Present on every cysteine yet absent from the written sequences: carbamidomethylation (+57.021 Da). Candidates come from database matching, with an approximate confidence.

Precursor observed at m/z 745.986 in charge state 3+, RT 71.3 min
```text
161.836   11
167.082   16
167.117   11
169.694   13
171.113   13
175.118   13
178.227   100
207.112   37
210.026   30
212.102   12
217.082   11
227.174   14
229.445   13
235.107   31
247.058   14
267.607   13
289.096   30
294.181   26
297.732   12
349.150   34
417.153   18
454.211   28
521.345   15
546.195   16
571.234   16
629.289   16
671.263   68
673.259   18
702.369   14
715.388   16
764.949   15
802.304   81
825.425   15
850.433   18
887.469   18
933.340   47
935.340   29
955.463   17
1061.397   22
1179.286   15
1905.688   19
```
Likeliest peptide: YANPSLLQCQQMMGCCFK
Confidence in the match: 99%
Also possible: n/a
Modified residues: only the fixed ones
Molecular formula: C93H146N26O28S5
Share of listed intensity explained: 50%
Bonds covered: 9 of 17
Stretches of unproven order: Y1-A2, P4-Q8, C9-Q10, G14-C15, F17-K18
Fragment matches:
| m/z | ion |
|---|---|
| 207.112 | a2 |
| 212.102 | internal-NP |
| 227.174 | internal-LL |
| 235.107 | b2 |
| 289.096 | internal-QC |
| 294.181 | y2 |
| 349.150 | b3 |
| 417.153 | internal-QCQ |
| 454.211 | y3 |
| 629.289 | b6-NH3 |
| 671.263 | y5 |
| 802.304 | y6 |
| 887.469 | b8 |
| 933.340 | y7 |
| 1061.397 | y8 |

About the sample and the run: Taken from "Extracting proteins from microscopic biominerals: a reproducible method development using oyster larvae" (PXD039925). Species: Magallana hongkongensis. Method development for extracting proteins from microscopic biominerals, using the larval shells of the Hong Kong oyster. Shell proteins were extracted and analysed by bottom-up proteomics to establish a reproducible workflow. Proteins were subjected to digestion with trypsin. Instrument and fragmentation method: Orbitrap Fusion Lumos, HCD.